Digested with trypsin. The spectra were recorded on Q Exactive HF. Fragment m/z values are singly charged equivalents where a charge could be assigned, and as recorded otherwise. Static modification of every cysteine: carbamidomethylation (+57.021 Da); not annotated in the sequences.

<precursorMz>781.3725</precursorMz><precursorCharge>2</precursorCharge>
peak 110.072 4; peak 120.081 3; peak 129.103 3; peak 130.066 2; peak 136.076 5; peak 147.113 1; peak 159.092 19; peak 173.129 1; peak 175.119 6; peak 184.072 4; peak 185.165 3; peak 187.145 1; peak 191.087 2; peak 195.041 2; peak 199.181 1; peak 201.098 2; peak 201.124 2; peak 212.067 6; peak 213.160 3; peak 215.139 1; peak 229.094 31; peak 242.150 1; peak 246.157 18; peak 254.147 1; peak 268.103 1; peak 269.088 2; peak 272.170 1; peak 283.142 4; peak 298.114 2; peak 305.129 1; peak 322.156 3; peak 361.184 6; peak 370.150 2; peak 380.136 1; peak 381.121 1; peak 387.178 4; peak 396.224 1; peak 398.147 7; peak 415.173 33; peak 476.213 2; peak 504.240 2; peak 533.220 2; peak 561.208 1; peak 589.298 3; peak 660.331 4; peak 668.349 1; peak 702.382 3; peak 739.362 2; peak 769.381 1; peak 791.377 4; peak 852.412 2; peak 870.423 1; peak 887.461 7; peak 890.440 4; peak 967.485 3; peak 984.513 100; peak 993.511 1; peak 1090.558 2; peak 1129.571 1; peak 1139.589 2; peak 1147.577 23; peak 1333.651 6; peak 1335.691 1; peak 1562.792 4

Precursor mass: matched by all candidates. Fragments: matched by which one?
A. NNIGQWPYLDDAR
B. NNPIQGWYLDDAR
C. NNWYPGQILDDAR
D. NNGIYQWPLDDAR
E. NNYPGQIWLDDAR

NNWYPGQILDDAR, listed as C.

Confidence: very high
Peak assignments: 136.08 = immonium Y | 159.09 = immonium W | 175.12 = y1 | 201.10 = a2 | 212.07 = b2-NH3 | 229.09 = b2 | 242.15 = int(QI) | 246.16 = y2 | 283.14 = int(PGQ) | 361.18 = y3 | 387.18 = a3 | 396.22 = int(PGQI) | 398.15 = b3-NH3 | 415.17 = b3 | 476.21 = y4 | 561.21 = b4-NH3 | 589.30 = y5 | 702.38 = y6 | 887.46 = y8 | 967.49 = y9-NH3 | 984.51 = y9 | 1129.57 = y10-H2O | 1147.58 = y10 | 1333.65 = y11